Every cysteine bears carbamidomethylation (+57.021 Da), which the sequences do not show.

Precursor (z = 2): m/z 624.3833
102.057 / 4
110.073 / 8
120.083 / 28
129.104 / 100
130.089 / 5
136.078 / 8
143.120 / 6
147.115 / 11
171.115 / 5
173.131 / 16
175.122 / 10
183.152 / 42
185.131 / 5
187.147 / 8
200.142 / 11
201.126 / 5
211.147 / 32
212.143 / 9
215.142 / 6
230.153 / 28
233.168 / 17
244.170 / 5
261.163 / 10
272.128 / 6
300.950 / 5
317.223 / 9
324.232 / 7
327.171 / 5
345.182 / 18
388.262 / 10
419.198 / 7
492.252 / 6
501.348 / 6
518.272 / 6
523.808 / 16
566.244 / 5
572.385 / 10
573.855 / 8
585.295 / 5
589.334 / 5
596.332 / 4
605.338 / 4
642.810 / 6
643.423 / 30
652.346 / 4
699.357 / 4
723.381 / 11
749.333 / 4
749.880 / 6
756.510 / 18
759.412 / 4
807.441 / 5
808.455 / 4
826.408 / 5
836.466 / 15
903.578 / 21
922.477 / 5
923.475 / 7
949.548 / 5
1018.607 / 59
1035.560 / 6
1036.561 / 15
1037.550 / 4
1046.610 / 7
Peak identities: immonium F 120.083, y1-18 129.104, y1-17 130.089, y1 147.115, b2-18 212.143, b2 230.153, y3 317.223, b3-18 327.171, b3 345.182, y4 388.262, b4 492.252, y5 501.348, y6 572.385, y11^2 573.855, b5 605.338, y7 643.423, y8 756.510, y9 903.578, y10 1018.607
Candidate: TKDFIAALAGLK - 0.99
PTMs: none
Formula: C58H98N14O16
Explained intensity: 50%
Bond coverage: 10 of 11
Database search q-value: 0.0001
Source protein: Large ribosomal subunit protein uL4 (rplD, A0A1D2KCZ3)
Order not fixed by the main ion series: G10-L11

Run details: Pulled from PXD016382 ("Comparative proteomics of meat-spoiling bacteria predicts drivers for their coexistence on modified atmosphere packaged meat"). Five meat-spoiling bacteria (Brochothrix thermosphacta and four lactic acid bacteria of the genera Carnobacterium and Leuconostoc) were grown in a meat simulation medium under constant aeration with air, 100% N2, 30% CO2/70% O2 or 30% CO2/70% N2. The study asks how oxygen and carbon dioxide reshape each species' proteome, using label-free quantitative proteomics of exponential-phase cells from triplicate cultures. Recorded for this sample: material: bacterial cells; medium: meat simulation medium; time: exponential growth phase. The proteins underwent trypsin digestion. The measurements used Q Exactive HF-X as the mass spectrometer and HCD for fragmentation.